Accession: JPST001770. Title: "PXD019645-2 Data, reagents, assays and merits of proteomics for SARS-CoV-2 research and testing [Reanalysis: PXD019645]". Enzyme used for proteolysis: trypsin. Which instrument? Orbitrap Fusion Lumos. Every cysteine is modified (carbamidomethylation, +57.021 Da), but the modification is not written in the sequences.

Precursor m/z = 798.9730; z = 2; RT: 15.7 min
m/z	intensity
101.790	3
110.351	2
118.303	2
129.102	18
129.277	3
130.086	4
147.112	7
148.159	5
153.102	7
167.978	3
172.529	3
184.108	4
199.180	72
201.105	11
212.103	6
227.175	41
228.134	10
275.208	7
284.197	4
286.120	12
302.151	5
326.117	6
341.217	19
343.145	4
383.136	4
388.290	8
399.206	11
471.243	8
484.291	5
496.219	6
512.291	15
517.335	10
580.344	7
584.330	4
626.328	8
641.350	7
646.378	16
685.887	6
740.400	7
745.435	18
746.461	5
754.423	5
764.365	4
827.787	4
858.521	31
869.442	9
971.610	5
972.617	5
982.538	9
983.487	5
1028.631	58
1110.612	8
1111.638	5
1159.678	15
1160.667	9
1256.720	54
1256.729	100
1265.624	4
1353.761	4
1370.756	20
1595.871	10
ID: IINPMGLLVEELKK
Assignment confidence: 99%
Could also be: none
Chemical formula: C73H129N17O20S
Intensity explained: 73%
Backbone bonds with an ion: 12 of 13
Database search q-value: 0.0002
Marked peaks:
y1-H2O: 129.102
y1-NH3: 130.086
y1: 147.112
NP-CO internal: 184.108
a2: 199.180
NP internal: 212.103
b2: 227.175
IN internal: 228.134
y2: 275.208
GLL internal: 284.197
PMG internal: 286.120
MGL internal: 302.151
b3: 341.217
NPM internal: 343.145
y3: 388.290
PMGL internal: 399.206
LVEE internal: 471.243
PMGLL internal: 512.291
y4: 517.335
y10(2+): 580.344
b6: 626.328
y5: 646.378
y12(2+): 685.887
y6: 745.435
y7: 858.521
y8: 971.610
y8 iso1: 972.617
y9: 1028.631
y10: 1159.678
y11: 1256.729
y12-NH3: 1353.761
y12: 1370.756